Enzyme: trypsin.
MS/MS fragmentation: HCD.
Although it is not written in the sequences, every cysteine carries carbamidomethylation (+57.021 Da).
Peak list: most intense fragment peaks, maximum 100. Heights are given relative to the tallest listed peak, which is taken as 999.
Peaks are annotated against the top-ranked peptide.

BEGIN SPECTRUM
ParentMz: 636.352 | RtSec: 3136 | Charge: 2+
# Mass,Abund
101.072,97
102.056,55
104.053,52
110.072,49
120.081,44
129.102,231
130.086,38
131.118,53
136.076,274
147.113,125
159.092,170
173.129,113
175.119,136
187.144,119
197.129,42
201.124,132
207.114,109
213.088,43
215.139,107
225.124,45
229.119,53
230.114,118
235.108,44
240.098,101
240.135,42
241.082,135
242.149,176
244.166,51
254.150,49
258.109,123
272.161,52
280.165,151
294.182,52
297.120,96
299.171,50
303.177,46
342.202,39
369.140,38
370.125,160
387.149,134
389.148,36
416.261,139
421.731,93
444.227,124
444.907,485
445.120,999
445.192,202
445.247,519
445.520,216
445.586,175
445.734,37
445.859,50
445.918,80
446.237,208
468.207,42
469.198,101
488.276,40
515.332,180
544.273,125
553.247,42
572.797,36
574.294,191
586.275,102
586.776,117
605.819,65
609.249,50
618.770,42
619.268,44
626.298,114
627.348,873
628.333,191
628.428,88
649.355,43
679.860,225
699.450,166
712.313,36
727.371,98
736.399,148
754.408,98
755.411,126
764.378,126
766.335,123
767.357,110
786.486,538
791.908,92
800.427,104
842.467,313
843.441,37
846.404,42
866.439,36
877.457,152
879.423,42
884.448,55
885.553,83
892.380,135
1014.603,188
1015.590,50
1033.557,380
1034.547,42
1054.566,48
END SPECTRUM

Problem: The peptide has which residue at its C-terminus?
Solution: Arginine (R)

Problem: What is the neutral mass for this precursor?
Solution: 1270.689 Da, i.e. (m/z − 1.00728) × 2.

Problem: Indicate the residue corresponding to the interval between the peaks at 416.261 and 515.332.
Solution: Taking the difference yields 99.071, in agreement with valine (V), residue mass 99.068.

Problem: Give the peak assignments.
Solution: 175.119 -> y(1)+ +R, 303.177 -> y(2)+ +Q, 416.261 -> y(3)+ +I, 515.332 -> y(4)+ +V, 699.450 -> y(6)+ +AI, 786.486 -> y(7)+ +S, 885.553 -> y(8)+ +V, 1014.603 -> y(9)+ +E, 258.109 -> b(2)+ +QE, 387.149 -> b(3)+ +E, 240.098 -> b(2)-H2O+, 241.082 -> b(2)-NH3+, 369.140 -> b(3)-H2O+, 370.125 -> b(3)-NH3+, 468.207 -> b(4)-H2O+, 469.198 -> b(4)-NH3+, 101.072 -> a(1)+, 230.114 -> a(2)+, 627.348 -> parent-H2O++, 254.150 -> int. SAI-H2O, 272.161 -> int. SAI, 445.192 -> int. EEVS, 102.056 -> imm. E

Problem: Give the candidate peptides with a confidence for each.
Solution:
  QEEVSAIVIQR | confident